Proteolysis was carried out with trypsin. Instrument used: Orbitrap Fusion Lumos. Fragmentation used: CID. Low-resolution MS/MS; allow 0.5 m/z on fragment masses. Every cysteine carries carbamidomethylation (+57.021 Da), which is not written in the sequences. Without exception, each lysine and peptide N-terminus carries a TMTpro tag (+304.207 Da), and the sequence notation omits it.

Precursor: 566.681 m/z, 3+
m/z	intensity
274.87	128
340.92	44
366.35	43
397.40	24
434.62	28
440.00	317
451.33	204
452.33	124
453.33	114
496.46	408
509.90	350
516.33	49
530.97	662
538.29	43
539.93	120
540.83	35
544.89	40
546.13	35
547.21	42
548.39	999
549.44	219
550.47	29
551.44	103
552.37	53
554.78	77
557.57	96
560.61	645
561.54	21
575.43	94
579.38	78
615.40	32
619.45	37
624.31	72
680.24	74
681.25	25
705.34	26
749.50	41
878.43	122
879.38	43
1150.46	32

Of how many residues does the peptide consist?
The peptide is 10 residues long.

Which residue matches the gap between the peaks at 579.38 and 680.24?
The gap amounts to 100.86; the matching residue is threonine (T) at residue mass 101.05.

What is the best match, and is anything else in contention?
SITEGLLTQK [99%]

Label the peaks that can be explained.
| m/z | ion |
|---|---|
| 451.33 | y1 |
| 579.38 | y2 |
| 680.24 | y3 |
| 340.92 | y3^2 |
| 509.90 | b7^2 |
| 560.61 | b8^2 |
| 624.31 | b9^2 |
| 551.44 | b8-H2O^2 |
| 615.40 | b9-H2O^2 |
| 681.25 | y3 iso1 |

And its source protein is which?
Protein Abitram (ABITRAM, Q9NX38), residues 155 to 164.

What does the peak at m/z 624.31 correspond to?
Peak m/z 624.31 -> b9^2: the first 9 residues (SITEGLLTQ), charge 2+.

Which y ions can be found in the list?
y1, y2 and y3.